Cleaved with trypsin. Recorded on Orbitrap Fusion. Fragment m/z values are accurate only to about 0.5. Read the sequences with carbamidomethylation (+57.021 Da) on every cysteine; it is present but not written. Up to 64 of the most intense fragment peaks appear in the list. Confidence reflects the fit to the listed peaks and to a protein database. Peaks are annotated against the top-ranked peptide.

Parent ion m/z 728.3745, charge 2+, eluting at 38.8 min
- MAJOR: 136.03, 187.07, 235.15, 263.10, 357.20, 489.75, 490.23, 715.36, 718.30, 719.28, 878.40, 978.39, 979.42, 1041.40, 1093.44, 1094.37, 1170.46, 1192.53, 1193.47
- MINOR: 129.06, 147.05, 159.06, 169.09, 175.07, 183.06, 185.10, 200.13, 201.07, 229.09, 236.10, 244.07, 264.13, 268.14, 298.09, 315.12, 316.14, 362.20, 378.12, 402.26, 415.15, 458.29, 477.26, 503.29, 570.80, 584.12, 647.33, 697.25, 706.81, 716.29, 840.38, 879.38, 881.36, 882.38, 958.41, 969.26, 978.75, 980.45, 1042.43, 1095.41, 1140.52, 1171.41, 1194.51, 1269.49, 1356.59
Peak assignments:
y1 +K 147.05
y3 +PI 357.20
y4 +T 458.29
y7 +GAE 715.36
y8 +Y 878.40
y9 +Y 1041.40
y10 +E 1170.46
y11 +V 1269.49
y12 +S 1356.59
b2 +VS 187.07
b4 +VE 415.15
y1-H2O 129.06
b2-H2O 169.09
b3-H2O 268.14
a2 159.06
parent-H2O^2+ 719.28
imm. Y 136.03
y7 iso1 716.29
y8 iso1 879.38
y9 iso1 1042.43
y10 iso1 1171.41
Candidate sequences:
* VSVEYYGAETPIK - 99%
Elemental formula: C67H102N14O22
Residues the ladder does not order: G7-E9, P11-I12